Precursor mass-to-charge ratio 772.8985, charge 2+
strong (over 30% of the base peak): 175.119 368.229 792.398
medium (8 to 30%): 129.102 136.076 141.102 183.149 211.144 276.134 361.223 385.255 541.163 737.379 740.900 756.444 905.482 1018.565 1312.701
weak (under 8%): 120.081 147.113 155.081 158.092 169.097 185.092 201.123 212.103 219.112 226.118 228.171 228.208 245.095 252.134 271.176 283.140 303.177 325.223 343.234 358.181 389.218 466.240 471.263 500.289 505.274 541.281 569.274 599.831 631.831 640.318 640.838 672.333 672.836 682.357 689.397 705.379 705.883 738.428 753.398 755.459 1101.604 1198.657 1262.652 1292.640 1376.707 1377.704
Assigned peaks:
175.12,y1
303.18,y3
466.24,y4
792.40,y7
905.48,y8
1018.57,y9
1262.65,y11
631.83,y11 2+
1376.71,y13
737.38,y14 2+
169.10,b2
226.12,b3
283.14,b4
640.32,b7
753.40,b8
158.09,y1-NH3
1101.60,y10-CH4SO
1198.66,y11-CH4SO
599.83,y11-CH4SO 2+
1312.70,y13-CH4SO
705.38,y14-CH4SO 2+
689.40,b8-CH4SO
141.10,a2
740.90,precursor-CH4SO 2+
155.08,int PG
183.15,int LP-CO
211.14,int LP
212.10,int PGG
245.10,int PM(+15.99)
358.18,int PM(+15.99)L
471.26,int PM(+15.99)LL
569.27,int PGGPM(+15.99)L
136.08,imm(Y)
705.88,y14-CH4SO 2+ M+1
1377.70,y13 M+1
Possible identities:
* APGGPM(+15.99)LLPQTYGAR (confident, 99%)
PTMs: oxidation on M6
Theoretical neutral mass: 1543.7817 Da
Share of listed intensity explained: 59%
Bonds covered: 10 of 14
Organism: Homo sapiens

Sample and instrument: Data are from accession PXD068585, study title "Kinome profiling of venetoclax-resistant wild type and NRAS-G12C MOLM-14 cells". The sample was taken from Homo sapiens. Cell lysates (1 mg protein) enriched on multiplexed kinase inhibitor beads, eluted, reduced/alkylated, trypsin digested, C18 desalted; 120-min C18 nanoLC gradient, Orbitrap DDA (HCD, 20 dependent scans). Recorded for this sample: strain: MOLM-14; material: cells; genotype: NRAS G12C; extract: multiplexed kinase inhibitor bead enrichment. The sample was digested using trypsin. Fragment spectra were generated by HCD and measured on Q Exactive HF.